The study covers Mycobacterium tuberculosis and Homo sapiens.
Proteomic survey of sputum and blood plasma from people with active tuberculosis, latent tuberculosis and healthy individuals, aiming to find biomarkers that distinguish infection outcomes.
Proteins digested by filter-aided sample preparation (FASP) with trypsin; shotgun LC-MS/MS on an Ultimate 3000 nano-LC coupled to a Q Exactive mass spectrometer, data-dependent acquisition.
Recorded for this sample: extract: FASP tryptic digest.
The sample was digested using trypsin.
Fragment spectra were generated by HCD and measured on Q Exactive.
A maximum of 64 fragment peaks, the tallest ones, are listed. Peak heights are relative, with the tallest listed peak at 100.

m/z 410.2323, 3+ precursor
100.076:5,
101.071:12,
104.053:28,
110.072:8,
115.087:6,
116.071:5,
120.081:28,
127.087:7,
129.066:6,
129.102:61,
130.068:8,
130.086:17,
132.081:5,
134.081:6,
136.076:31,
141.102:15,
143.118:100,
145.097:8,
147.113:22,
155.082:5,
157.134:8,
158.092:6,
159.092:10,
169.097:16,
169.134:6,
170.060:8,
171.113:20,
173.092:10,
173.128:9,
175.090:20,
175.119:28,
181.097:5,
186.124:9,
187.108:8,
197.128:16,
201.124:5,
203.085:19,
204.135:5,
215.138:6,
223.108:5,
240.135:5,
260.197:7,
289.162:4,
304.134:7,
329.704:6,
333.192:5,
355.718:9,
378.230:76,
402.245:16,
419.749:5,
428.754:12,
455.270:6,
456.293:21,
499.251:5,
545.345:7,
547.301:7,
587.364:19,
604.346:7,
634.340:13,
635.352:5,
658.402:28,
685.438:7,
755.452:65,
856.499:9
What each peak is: immonium M = 104.053, int. PA-CO = 141.102, a2 = 143.118, int. AT-CO = 145.097, int. AT-H2O = 155.082, y1-NH3 = 158.092, int. PA = 169.097, b2 = 171.113, int. AT = 173.092, int. MA-CO = 175.090, y1 = 175.119, int. MA = 203.085, y2 = 289.162, int. MAT = 304.134, y5++ = 329.704, y6++ = 378.230, y3 = 402.245, y7-H2O++ = 419.749, y7++ = 428.754, y8-H2O++ = 455.270, y4 = 587.364, y5 = 658.402, y6 = 755.452, y7 = 856.499
Best candidate: GLMATPAK[+57.0215]LNR
Assignment confidence: 90%
Alternative assignments: none
Formula: C52H93N17O15S
Calculated mass: 1227.6758 Da